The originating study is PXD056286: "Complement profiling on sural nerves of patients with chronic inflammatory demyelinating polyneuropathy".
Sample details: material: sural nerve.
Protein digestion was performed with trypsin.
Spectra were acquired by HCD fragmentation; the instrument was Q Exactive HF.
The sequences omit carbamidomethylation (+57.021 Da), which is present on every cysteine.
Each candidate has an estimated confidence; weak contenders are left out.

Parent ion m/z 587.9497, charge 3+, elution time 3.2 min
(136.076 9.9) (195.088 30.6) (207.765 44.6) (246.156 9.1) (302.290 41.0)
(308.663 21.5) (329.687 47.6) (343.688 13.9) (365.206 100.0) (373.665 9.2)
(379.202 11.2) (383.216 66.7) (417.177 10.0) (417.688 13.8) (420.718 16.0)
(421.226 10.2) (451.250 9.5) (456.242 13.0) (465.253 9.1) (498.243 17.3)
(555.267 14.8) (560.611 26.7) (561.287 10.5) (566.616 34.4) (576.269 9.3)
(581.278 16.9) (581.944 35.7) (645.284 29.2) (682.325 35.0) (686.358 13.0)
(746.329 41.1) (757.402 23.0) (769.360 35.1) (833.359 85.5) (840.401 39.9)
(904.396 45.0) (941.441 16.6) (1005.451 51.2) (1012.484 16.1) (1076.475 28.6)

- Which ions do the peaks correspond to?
  365.206 (y3-H2O), 833.359 (y7), 383.216 (y3), 1005.451 (y9), 904.396 (y8), 746.329 (y6), 840.401 (y8-CH4SO), 581.944 (p-H2O+++), 769.360 (y7-CH4SO), 682.325 (y6-CH4SO), 566.616 (p-CH4SO+++), 195.088 (b2), 645.284 (y5), 1076.475 (y10), 757.402 (b7), 498.243 (y4), 581.278 (y5-CH4SO), 941.441 (y9-CH4SO), 1012.484 (y10-CH4SO), 420.718 (b8-H2O++), 555.267 (b5-H2O), 343.688 (b6++), 686.358 (b6), 456.242 (b9-H2O++), 379.202 (b7++), 417.177 (y7++), 136.076 (imm Y), 373.665 (y6++), 465.253 (b9++), 246.156 (y2)

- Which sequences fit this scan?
  HGSKYLATASTM(ox)DHAR [99%]

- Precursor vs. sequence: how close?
  m/z (calc) = 587.9494; error = +0.5 ppm.